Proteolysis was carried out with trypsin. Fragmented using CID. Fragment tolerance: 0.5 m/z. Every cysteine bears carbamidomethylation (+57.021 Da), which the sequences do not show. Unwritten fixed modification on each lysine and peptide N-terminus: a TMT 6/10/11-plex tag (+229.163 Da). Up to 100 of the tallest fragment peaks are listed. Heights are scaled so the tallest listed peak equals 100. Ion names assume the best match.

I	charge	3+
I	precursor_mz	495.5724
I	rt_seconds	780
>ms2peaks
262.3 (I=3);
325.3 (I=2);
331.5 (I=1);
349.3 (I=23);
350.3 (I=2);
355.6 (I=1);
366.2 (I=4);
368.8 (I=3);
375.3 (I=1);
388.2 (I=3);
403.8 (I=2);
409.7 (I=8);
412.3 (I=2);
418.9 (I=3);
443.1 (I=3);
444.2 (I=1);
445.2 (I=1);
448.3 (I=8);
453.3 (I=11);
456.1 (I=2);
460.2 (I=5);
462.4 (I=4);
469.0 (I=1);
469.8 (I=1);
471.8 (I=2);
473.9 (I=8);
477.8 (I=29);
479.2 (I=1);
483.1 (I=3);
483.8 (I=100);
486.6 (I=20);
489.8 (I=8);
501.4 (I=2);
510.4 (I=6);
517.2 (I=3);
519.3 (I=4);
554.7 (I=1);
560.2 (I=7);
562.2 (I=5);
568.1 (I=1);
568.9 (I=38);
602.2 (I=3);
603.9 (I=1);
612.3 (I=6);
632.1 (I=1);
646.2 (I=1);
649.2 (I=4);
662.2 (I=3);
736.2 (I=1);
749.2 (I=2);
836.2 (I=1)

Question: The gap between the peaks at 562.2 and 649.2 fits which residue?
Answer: Subtraction gives 87.0, which matches the residue mass of serine (S) (87.0).

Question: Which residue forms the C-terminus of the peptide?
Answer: Residue: arginine (R).

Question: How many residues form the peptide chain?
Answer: 12 amino acid residues.

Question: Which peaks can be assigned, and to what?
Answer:
m/z 568.9: b9++
m/z 349.3: y3+
m/z 453.3: b7-H2O++
m/z 489.8: precursor-H2O+++
m/z 409.7: b6-H2O++
m/z 448.3: y4+
m/z 612.3: b10++
m/z 562.2: y5+
m/z 460.2: a2+
m/z 462.4: b7++
m/z 519.3: b8++
m/z 649.2: y6+
m/z 262.3: y2+
m/z 418.9: b6++
m/z 662.2: b4+
m/z 368.8: y7++
m/z 350.3: y3+ isotope
m/z 412.3: y8++

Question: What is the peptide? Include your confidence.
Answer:
#1 EESSSSSNVSSR (confidence 0.99)

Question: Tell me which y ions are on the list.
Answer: y2, y3, y4, y5, y6, y7 and y8.